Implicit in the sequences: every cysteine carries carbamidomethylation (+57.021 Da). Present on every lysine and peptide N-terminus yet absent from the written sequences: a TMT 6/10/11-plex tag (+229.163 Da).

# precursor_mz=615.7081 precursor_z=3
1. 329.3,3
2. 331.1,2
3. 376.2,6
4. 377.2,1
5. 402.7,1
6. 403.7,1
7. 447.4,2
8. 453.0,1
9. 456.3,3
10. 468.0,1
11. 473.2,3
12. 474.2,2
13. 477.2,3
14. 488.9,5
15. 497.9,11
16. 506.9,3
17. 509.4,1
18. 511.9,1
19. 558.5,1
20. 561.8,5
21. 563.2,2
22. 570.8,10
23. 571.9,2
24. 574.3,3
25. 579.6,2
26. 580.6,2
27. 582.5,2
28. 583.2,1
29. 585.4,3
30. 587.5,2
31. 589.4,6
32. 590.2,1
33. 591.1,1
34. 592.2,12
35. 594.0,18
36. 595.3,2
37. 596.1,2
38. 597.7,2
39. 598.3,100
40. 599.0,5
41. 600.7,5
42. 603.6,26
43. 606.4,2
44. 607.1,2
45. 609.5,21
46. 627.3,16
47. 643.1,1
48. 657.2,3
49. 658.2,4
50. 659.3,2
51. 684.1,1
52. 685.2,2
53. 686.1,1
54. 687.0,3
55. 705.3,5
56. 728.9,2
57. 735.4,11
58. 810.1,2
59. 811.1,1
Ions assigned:
y1+ +K: 376.2
y2+ +T: 477.2
y3+ +D: 592.2
y4+ +L: 705.3
b7++: 456.3
b8++ +T: 506.9
b9++ +Q: 570.8
b10++ +L: 627.3
b12++ +DT: 735.4
y3-H2O+: 574.3
b8-H2O++: 497.9
y1+ iso1: 377.2
Suggested sequence: LTAPVVTTQLDTK
Match confidence: very high, 99%
Chemical formula: C77[13C]8H147N17[15N]2O25 | Monoisotopic mass: 1844.1025 Da | Protein's organism: Mus musculus | Observed mass: 1844.102 Da

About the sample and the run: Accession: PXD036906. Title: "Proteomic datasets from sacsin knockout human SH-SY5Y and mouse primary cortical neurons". Source species: Mus musculus. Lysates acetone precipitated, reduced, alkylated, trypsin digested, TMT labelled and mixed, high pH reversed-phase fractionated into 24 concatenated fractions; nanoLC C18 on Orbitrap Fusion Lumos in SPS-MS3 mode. Protease used: trypsin. The technique used to fragment the peptides was CID. Fragment masses are of low resolution, good to about 0.5 m/z.